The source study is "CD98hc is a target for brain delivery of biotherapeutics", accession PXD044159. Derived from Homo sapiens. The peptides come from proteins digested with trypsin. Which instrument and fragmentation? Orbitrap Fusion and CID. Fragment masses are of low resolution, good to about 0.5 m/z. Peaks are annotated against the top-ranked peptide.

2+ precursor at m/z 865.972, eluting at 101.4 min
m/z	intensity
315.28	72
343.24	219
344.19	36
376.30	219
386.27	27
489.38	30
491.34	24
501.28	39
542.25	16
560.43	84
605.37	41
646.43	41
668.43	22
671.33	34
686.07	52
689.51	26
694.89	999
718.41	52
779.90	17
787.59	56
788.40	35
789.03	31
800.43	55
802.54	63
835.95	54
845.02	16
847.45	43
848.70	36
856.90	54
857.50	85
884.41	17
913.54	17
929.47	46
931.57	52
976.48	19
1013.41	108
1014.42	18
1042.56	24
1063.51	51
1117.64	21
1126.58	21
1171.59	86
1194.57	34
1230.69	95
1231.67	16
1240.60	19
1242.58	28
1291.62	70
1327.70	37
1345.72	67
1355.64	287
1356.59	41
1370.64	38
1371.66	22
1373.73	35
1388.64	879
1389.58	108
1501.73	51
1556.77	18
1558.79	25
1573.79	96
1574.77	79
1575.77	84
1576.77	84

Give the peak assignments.
y1 376.30
y2 491.34
y3 605.37
y4 718.41
y5 847.45
y6 976.48
y7 1063.51
y8 1194.57
y9 1291.62
y9++ 646.43
y10 1388.64
y10++ 694.89
b1 343.24
b4 668.43
b6 884.41
b7 1013.41
b8 1126.58
b9 1240.60
b10 1355.64
y10-H2O 1370.64
a1 315.28
a10 1327.70
b7 isotope 1014.42
b10 isotope 1356.59
y10 isotope 1389.58

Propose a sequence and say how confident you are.
(tmt)-LPPMSEELNDK(tmt)
Confidence in the match: 99%
Alternatives: -